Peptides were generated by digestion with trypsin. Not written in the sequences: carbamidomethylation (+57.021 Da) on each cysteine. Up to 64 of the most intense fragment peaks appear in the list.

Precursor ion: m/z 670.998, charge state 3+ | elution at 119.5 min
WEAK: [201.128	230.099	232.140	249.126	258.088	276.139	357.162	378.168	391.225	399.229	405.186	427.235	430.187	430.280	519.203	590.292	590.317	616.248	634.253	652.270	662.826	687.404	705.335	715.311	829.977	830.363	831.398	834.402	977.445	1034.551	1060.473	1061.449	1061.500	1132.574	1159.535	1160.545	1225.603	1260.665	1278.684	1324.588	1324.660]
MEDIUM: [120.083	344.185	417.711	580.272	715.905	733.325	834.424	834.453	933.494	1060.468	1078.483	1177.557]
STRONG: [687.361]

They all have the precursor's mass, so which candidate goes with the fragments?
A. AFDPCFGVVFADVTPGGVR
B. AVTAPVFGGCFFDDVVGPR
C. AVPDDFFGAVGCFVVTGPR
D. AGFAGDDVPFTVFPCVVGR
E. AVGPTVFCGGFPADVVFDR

D, AGFAGDDVPFTVFPCVVGR. Matched b and y ions stand at 0 for A, 0 for B, 0 for C, 17 for D and 1 for E.

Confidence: 99%
Fragment annotation: Imm-F = 120.083, y2 = 232.140, internal FT = 249.126, b3 = 276.139, y6(2+) = 344.185, internal PCV = 357.162, y7(2+) = 417.711, y4 = 430.280, y5 = 590.317, b7-H2O = 616.248, b7 = 634.253, y6 = 687.361, b8-H2O = 715.311, b8 = 733.325, b9 = 830.363, y7 = 834.424, y8 = 933.494, b10 = 977.445, y9 = 1034.551, b11-H2O = 1060.473, b11 = 1078.483, b12-H2O = 1159.535, b12 = 1177.557, y11-H2O = 1260.665, y11 = 1278.684